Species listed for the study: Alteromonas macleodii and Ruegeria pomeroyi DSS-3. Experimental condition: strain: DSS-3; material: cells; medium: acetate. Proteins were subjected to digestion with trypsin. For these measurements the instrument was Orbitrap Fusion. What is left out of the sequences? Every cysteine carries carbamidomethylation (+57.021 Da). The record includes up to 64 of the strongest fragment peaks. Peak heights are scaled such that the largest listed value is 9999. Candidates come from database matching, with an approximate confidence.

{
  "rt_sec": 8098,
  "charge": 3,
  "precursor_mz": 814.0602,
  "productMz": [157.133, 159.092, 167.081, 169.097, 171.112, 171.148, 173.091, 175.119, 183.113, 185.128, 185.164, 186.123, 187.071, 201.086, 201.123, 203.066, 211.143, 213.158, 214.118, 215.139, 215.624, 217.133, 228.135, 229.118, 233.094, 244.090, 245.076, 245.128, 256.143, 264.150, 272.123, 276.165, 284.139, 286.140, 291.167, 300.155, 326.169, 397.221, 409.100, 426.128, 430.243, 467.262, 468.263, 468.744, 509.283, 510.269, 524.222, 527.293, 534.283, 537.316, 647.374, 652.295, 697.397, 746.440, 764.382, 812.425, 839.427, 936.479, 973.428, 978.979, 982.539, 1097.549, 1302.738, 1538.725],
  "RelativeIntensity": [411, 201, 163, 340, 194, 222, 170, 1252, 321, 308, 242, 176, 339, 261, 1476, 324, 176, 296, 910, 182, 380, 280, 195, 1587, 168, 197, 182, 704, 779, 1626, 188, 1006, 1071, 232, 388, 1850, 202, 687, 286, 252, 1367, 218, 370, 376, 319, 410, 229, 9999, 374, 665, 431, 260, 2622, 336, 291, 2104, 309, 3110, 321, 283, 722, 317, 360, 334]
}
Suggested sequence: SDAPWLSVIGMGEDGLDGLPPASR (0.90)
Mods: none
Elemental formula: C106H166N28O36S
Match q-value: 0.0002
Protein match: Precorrin-6Y C5,15-methyltransferase (Decarboxylating) (cobL, Q5LPH9)
Protein's organism: Ruegeria pomeroyi
Precursor neutral mass: 2439.159 Da
Peak identities:
ion	m/z
imm. W	159.092
int(AP)	169.097
int(IG)	171.112
y1+	175.119
int(LS-H2O)	183.113
int(VI-CO)	185.164
int(DA)	187.071
int(LS)	201.123
b2+	203.066
int(LP)	211.143
int(VI)	213.158
y4++	215.624
int(LD)	229.118
int(ED)	245.076
int(PW-CO)	256.143
y5++	264.150
int(PW)	284.139
int(DGL)	286.140
int(PWL)	397.221
y4+	430.243
int(APWL)	468.263
y5-H2O+	509.283
y5-NH3+	510.269
y5+	527.293
y7+	697.397
y8+	812.425
y10+	982.539
y11+	1097.549